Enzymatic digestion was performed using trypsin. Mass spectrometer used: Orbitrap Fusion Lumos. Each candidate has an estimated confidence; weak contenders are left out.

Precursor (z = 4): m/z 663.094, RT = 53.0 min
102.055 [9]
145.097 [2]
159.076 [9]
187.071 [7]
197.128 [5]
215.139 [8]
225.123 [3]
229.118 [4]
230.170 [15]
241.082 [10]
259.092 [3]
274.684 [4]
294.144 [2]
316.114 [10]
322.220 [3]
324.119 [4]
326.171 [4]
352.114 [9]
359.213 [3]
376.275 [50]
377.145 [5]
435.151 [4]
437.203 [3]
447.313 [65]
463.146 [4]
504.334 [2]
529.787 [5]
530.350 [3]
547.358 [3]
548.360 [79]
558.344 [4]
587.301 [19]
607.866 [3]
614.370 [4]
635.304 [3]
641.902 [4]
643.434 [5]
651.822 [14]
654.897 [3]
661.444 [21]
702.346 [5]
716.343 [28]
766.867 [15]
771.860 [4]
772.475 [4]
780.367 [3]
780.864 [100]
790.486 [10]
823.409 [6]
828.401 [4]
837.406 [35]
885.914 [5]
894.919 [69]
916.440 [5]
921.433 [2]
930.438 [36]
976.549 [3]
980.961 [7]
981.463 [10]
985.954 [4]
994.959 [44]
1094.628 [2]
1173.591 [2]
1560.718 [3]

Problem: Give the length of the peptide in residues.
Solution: It has 19 residues.

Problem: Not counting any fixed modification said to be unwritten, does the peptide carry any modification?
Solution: Yes, the peptide has a TMT 6/10/11-plex tag on the N-terminus, deamidation on N13 and a TMT 6/10/11-plex tag on K19.

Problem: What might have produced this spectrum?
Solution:
- (+229.16)-ELTERAEDEEEIN(+0.98)AELTAK(+229.16) | near certain

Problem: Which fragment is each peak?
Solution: 102.055 [immonium E], 159.076 [internal N(+0.98)A-CO], 187.071 [internal N(+0.98)A], 197.128 [internal LT-H2O], 215.139 [internal LT], 229.118 [internal IN(+0.98)], 230.170 [cleaved tag], 241.082 [internal EE-H2O], 259.092 [internal EE], 274.684 [y3^2], 316.114 [internal AED], 322.220 [y4-H2O^2], 359.213 [b1], 376.275 [y1], 447.313 [y2], 529.787 [b7^2], 530.350 [y3-H2O], 548.360 [y3], 587.301 [b8^2], 643.434 [y4-H2O], 651.822 [b9^2], 661.444 [y4], 716.343 [b10^2], 771.860 [b11-H2O^2], 772.475 [y5-H2O], 780.864 [b11^2], 790.486 [y5], 828.401 [b12-H2O^2], 837.406 [b12^2], 885.914 [b13-H2O^2], 894.919 [b13^2], 921.433 [b14-H2O^2], 930.438 [b14^2], 976.549 [y7], 985.954 [b15-H2O^2], 994.959 [b15^2], 1173.591 [b8], 1560.718 [b11]

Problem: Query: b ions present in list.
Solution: b1, b7, b8, b9, b10, b11, b12, b13, b14 and b15.

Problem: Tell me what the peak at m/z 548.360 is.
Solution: m/z 548.360 is assigned as y3, that is, the last 3 residues (TAK), charge 1+.